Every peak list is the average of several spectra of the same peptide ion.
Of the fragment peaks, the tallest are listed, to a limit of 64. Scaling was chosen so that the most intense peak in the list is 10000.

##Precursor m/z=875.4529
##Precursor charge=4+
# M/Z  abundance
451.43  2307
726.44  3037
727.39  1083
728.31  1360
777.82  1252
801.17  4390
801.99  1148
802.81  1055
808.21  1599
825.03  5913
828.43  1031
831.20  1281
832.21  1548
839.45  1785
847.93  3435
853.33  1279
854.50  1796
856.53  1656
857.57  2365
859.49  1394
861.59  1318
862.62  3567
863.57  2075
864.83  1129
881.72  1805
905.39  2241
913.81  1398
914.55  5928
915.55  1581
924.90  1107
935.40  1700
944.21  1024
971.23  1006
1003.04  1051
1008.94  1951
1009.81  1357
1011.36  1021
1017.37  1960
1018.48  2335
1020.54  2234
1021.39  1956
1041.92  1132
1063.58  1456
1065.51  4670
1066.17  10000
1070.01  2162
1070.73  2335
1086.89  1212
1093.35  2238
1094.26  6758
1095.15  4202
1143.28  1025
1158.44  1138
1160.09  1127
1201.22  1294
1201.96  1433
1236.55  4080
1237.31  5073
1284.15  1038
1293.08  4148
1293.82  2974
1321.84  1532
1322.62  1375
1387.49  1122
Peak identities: y1 = 451.43 | y3 = 726.44 | y3+i = 727.39 | b9(2+) = 832.21 | y4-H2O = 839.45 | y4 = 857.57 | b5 = 905.39 | b10(2+) = 913.81 | y5 = 914.55 | y5+i = 915.55 | b11(2+) = 971.23 | b6 = 1018.48 | b12(2+) = 1020.54 | b13(2+) = 1070.01 | b15(2+) = 1201.22 | b16(2+) = 1236.55 | b17(2+) = 1293.08 | b18(2+) = 1321.84 | b19(2+) = 1387.49
Rank 1: (+304.21)-ENIEDLPDK(+304.21)YDVVFDAIGMC(+57.02)DK(+304.21)
Posterior probability: 0.99
Modifications: an iTRAQ 8-plex tag on the N-terminus, an iTRAQ 8-plex tag on K9, carbamidomethylation on C20 and an iTRAQ 8-plex tag on K22
Elemental formula: C133[13C]21H244N35[15N]3O49S2
Monoisotopic mass: 3497.7826 Da
Taxon: Arabidopsis thaliana

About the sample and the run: organism=Arabidopsis thaliana. Method used for fragmentation: CID. Fragment tolerance: 0.5 m/z.